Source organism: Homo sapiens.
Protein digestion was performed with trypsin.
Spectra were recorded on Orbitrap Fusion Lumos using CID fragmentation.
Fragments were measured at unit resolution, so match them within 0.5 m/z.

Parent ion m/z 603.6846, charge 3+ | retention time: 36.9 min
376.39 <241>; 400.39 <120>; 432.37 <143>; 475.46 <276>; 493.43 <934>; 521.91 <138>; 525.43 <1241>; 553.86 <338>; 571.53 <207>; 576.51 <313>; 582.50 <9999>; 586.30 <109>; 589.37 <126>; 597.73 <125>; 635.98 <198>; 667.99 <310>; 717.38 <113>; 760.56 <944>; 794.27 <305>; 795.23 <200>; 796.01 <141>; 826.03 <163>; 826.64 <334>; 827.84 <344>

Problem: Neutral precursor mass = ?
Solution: 1808.032 Da, from (m/z − 1.00728) × 3.

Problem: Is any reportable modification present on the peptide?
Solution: Yes. Modification entry: a TMT 6/10/11-plex tag on the N-terminus, a TMT 6/10/11-plex tag on K1, oxidation on M2 and a TMT 6/10/11-plex tag on K10.

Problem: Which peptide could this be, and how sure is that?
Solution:
* [TMT6plex]-K[TMT6plex]M[Oxidation]EADGVEVK[TMT6plex] (99%)

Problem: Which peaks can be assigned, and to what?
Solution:
b5²⁺: 525.43
y5: 760.56
b6²⁺: 553.86
b8²⁺: 667.99
y2: 475.46
y1: 376.39

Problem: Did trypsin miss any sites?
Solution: Missed cleavage count: 1; located after K1.

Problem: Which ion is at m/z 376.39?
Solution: That's y1 at m/z 376.39, in other words the last residue (K), charge 1+.

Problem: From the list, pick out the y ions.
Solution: y1, y2 and y5.